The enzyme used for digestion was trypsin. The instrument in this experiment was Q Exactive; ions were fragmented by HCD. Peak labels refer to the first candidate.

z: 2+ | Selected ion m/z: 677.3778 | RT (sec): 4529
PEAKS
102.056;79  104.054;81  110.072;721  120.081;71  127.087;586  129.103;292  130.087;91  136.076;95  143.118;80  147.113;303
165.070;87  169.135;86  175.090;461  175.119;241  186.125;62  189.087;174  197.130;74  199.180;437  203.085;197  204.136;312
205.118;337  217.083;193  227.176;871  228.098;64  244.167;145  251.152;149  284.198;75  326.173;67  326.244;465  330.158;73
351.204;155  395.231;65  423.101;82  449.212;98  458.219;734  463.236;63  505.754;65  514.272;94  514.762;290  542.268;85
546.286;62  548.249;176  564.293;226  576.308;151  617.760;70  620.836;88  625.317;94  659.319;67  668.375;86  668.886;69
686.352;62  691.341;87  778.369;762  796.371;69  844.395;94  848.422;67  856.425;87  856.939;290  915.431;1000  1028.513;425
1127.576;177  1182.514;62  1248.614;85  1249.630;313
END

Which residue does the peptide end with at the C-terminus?
R (arginine).

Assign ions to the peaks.
m/z 175.119: y1 +R
m/z 576.308: y5
m/z 691.341: y6 +D
m/z 778.369: y7 +S
m/z 915.431: y8 +H
m/z 458.219: y8^2
m/z 1028.513: y9 +L
m/z 514.762: y9^2
m/z 1127.576: y10 +V
m/z 564.293: y10^2
m/z 620.836: y11^2 +L
m/z 227.176: b2 +LL
m/z 326.244: b3 +V
m/z 449.212: y8-H2O^2
m/z 505.754: y9-H2O^2
m/z 199.180: a2
m/z 668.375: prec-H2O^2
m/z 251.152: internal-LH
m/z 110.072: H immonium

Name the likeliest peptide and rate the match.
LLVLHSDVSSQR (prob. 99%)

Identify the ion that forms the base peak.
What appears at m/z 915.431 is y8, namely the last 8 residues (HSDVSSQR), charge 1+.

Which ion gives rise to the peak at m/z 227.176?
Assignment for m/z 227.176: b2, i.e. the first 2 residues (LL), charge 1+.

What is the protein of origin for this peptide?
Ubiquitin carboxyl-terminal hydrolase 24 (USP24, Q9UPU5, Homo sapiens), residues 2346 to 2357; number of other genes with the same peptide: 9.